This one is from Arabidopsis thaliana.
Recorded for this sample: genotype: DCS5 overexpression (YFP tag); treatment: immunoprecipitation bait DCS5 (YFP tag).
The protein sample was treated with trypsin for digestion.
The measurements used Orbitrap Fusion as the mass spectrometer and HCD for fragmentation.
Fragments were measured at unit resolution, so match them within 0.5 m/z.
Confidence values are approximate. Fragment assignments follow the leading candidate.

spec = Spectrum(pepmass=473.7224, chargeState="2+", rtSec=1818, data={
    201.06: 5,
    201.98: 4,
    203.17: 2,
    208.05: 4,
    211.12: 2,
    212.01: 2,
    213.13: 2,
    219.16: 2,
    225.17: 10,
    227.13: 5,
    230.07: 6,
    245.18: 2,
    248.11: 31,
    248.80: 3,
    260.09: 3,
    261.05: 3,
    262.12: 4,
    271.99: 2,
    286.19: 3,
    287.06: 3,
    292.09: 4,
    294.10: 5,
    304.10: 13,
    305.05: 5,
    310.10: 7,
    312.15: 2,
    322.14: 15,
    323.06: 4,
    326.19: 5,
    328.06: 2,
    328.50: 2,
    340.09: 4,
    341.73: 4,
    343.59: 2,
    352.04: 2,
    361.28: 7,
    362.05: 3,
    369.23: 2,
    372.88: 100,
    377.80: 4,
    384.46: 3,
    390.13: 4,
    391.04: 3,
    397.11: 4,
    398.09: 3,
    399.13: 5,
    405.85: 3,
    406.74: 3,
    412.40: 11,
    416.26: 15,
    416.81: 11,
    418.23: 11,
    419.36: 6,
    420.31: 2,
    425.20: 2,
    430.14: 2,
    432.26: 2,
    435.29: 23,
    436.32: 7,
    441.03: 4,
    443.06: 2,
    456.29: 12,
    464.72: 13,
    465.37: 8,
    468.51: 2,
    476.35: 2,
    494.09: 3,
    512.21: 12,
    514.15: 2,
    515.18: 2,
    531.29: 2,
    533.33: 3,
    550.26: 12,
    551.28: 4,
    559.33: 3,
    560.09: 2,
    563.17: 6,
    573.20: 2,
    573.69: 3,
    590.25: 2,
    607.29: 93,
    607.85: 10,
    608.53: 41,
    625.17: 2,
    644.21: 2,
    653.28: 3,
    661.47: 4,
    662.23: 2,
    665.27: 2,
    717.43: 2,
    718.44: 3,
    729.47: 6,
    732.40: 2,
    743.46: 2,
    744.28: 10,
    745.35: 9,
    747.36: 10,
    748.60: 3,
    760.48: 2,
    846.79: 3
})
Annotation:
322.14 y_2+
435.29 y_3+
550.26 y_4+
607.29 y_5+
744.28 y_6+
372.88 y_6++
416.26 y_7++
340.09 b_3+
397.11 b_4+
512.21 b_5+
418.23 y_3-NH3+
590.25 y_5-NH3+
494.09 b_5-H2O+
312.15 a_3+
304.10 y_2-H2O+ or y_5++
464.72 p-H2O++
436.32 y_3+ isotope
551.28 y_4+ isotope
Peptide: DSHGDIFR
Probability correct: 0.99
Modifications: none | Chemical formula: C40H59N13O14 | Monoisotopic mass: 945.4304 Da | Error: -0.2 ppm | Backbone bonds with an ion: 6 of 7 | Observed mass: 945.430 Da | Order taken from the database: F7-R8